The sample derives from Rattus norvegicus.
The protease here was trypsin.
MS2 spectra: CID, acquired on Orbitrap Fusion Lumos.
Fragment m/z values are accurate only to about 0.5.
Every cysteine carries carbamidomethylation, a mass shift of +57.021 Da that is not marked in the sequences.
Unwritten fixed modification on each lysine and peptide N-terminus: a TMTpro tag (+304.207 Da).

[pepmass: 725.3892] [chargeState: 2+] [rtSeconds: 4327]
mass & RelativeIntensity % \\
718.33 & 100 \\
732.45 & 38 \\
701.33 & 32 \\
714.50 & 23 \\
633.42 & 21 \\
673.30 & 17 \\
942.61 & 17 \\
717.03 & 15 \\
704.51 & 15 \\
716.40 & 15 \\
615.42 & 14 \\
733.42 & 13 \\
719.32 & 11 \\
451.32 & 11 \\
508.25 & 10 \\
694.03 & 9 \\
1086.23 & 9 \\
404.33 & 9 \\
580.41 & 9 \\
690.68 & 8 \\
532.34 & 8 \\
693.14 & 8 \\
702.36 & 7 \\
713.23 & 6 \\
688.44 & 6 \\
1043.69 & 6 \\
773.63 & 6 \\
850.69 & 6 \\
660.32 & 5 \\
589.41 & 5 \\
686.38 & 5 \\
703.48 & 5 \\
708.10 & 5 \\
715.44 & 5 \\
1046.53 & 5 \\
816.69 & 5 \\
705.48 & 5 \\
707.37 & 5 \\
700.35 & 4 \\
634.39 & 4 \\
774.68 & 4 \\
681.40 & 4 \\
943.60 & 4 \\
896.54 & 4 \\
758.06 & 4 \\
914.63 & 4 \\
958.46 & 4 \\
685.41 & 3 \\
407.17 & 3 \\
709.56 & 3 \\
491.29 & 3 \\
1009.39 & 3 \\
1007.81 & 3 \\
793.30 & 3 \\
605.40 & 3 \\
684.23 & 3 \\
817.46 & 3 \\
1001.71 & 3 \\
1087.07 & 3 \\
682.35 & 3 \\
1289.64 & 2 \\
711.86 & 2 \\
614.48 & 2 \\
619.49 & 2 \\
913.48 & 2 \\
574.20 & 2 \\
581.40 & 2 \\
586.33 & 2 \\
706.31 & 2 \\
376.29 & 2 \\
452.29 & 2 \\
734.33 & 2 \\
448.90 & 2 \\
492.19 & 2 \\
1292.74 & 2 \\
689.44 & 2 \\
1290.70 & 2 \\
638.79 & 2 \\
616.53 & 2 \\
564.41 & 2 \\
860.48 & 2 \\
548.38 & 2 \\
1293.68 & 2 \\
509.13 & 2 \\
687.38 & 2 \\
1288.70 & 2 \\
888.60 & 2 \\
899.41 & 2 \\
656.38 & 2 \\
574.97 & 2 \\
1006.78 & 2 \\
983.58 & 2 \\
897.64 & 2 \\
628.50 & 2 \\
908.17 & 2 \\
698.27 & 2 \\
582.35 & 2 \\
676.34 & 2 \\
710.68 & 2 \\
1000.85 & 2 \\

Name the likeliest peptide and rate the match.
{"VQTVPLTCNN": 0.99}

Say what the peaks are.
a1 at 376.29, b1 at 404.33, y3 at 407.17, y4 at 508.25, y4 13C at 509.13, b2 at 532.34, a3 at 605.40, b3-H2O at 615.42, b3-H2O 13C at 616.53, b3 at 633.42, b3 13C at 634.39, y6-H2O at 700.35, y6-NH3 at 701.33, y6-NH3 13C at 702.36, a4 at 704.51, b4-H2O at 714.50, precursor-H2O 2+ at 716.40, y6 at 718.33, y6 13C at 719.32, b4 at 732.45, b4 13C at 733.42, a6 at 914.63, b6 at 942.61, b6 13C at 943.60, b7 at 1043.69, y9 at 1046.53